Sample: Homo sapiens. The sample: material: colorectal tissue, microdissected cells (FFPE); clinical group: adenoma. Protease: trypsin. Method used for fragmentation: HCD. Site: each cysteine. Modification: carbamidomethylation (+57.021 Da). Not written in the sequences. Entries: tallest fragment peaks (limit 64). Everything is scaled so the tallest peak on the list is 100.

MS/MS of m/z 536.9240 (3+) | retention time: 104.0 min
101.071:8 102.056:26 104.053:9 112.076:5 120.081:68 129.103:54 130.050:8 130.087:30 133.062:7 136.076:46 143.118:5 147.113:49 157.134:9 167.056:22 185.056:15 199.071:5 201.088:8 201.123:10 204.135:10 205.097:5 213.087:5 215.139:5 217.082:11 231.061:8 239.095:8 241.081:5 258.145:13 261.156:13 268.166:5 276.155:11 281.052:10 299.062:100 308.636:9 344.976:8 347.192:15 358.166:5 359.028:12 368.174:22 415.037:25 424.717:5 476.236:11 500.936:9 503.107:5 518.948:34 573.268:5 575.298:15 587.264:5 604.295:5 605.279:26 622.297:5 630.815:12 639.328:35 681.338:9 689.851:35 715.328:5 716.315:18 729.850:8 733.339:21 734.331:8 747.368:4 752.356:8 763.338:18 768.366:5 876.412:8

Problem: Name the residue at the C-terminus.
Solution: K, that is, lysine.

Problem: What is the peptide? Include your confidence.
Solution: DN(+0.98)TQRFLQEEAEK
Match confidence: firm, 99%

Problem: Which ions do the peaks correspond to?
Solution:
- Q immonium, 101.07
- E immonium, 102.06
- F immonium, 120.08
- y1-H2O, 129.10
- y1-NH3, 130.09
- y1, 147.11
- int N(+0.98)T-H2O, 199.07
- int EA, 201.09
- int N(+0.98)T, 217.08
- b2, 231.06
- y2-H2O, 258.15
- y2, 276.16
- b5++, 308.64
- y3, 347.19
- y6-H2O++, 358.17
- y4, 476.24
- y9++, 575.30
- y5-H2O, 587.26
- y5, 605.28
- y10-NH3++, 630.82
- y10++, 639.33
- y11-NH3++, 681.34
- y11++, 689.85
- y6-H2O, 715.33
- y6-NH3, 716.32
- y6, 733.34
- y12++, 747.37
- b6, 763.34
- b7, 876.41